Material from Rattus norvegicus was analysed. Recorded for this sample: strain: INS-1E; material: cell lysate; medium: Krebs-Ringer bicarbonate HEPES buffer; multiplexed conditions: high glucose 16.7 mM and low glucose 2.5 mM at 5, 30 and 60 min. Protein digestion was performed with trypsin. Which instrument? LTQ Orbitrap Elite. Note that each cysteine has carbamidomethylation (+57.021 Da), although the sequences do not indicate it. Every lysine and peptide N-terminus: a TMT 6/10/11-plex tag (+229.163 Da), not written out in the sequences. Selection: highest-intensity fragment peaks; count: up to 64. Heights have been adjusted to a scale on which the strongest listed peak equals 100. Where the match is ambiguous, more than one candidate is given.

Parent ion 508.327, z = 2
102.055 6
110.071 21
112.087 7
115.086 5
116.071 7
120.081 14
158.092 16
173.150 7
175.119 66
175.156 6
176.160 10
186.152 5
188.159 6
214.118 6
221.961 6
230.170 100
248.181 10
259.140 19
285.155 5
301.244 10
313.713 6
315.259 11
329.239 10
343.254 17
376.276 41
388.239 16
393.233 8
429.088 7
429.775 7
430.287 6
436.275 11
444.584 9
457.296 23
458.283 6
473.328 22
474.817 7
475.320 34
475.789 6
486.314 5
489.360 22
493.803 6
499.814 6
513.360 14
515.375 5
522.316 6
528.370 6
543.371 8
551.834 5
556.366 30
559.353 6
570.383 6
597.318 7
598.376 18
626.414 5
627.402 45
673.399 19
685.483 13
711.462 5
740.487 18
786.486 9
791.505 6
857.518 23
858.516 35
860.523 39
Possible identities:
- LNVALTR, probability 98%
Mods: only the fixed ones | Share of listed intensity explained: 41%
Assignments: 112.087 -> imm R-NH3, 158.092 -> y1-NH3, 175.119 -> y1, 230.170 -> intact tag, 259.140 -> y2-NH3, 285.155 -> NVA internal, 315.259 -> a1, 343.254 -> b1, 457.296 -> b2, 499.814 -> precursor-NH3(2+), 528.370 -> a3, 556.366 -> b3, 559.353 -> y5, 627.402 -> b4, 673.399 -> y6, 740.487 -> b5